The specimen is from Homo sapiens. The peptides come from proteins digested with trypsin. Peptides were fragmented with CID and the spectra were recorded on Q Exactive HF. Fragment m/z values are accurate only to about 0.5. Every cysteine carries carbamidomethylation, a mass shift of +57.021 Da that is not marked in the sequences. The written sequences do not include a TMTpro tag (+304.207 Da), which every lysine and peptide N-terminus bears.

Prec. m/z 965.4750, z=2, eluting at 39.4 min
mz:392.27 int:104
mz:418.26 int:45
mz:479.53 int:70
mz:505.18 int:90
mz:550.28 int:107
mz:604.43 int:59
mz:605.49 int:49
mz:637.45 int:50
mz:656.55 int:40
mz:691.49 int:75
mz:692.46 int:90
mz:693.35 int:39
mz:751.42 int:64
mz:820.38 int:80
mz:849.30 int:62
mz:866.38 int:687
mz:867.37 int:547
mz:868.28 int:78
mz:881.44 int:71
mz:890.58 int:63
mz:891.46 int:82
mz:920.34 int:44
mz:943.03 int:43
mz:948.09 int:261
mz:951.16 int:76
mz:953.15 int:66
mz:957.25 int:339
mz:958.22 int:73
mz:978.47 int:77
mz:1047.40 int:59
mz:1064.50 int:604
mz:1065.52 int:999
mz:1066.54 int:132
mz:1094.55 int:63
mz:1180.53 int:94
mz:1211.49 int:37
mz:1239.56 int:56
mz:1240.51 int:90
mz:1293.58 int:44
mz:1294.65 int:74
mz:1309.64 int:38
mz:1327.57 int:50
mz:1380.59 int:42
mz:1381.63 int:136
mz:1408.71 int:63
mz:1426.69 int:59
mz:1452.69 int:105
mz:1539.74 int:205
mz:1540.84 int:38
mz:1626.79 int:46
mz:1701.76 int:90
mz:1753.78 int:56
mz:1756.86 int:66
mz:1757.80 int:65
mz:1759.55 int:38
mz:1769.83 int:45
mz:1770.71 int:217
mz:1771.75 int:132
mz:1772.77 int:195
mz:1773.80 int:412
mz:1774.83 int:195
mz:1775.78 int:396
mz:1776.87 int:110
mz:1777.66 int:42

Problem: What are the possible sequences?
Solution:
  SSASNDSSAQSVSSGVR 99%

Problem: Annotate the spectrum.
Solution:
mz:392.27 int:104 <b1>
mz:418.26 int:45 <y4>
mz:479.53 int:70 <?>
mz:505.18 int:90 <y5>
mz:550.28 int:107 <b3>
mz:604.43 int:59 <y6>
mz:605.49 int:49 <?>
mz:637.45 int:50 <b4>
mz:656.55 int:40 <?>
mz:691.49 int:75 <y7>
mz:692.46 int:90 <?>
mz:693.35 int:39 <?>
mz:751.42 int:64 <b5>
mz:820.38 int:80 <?>
mz:849.30 int:62 <b6-NH3>
mz:866.38 int:687 <b6>
mz:867.37 int:547 <?>
mz:868.28 int:78 <?>
mz:881.44 int:71 <?>
mz:890.58 int:63 <y9>
mz:891.46 int:82 <?>
mz:920.34 int:44 <?>
mz:943.03 int:43 <?>
mz:948.09 int:261 <?>
mz:951.16 int:76 <?>
mz:953.15 int:66 <?>
mz:957.25 int:339 <parent-NH3++>
mz:958.22 int:73 <?>
mz:978.47 int:77 <?>
mz:1047.40 int:59 <y11-NH3>
mz:1064.50 int:604 <y11>
mz:1065.52 int:999 <?>
mz:1066.54 int:132 <?>
mz:1094.55 int:63 <b9-NH3>
mz:1180.53 int:94 <?>
mz:1211.49 int:37 <a10>
mz:1239.56 int:56 <b10>
mz:1240.51 int:90 <?>
mz:1293.58 int:44 <y13>
mz:1294.65 int:74 <?>
mz:1309.64 int:38 <b11-NH3>
mz:1327.57 int:50 <?>
mz:1380.59 int:42 <y14>
mz:1381.63 int:136 <?>
mz:1408.71 int:63 <b12-NH3>
mz:1426.69 int:59 <?>
mz:1452.69 int:105 <?>
mz:1539.74 int:205 <?>
mz:1540.84 int:38 <?>
mz:1626.79 int:46 <?>
mz:1701.76 int:90 <?>
mz:1753.78 int:56 <?>
mz:1756.86 int:66 <?>
mz:1757.80 int:65 <?>
mz:1759.55 int:38 <?>
mz:1769.83 int:45 <?>
mz:1770.71 int:217 <?>
mz:1771.75 int:132 <?>
mz:1772.77 int:195 <?>
mz:1773.80 int:412 <?>
mz:1774.83 int:195 <?>
mz:1775.78 int:396 <?>
mz:1776.87 int:110 <?>
mz:1777.66 int:42 <?>

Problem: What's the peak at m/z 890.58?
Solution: m/z 890.58 is labelled y9, which refers to the last 9 residues (AQSVSSGVR), charge 1+.

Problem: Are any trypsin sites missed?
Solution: Zero.

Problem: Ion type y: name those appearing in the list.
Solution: y4, y5, y6, y7, y9, y11, y13 and y14.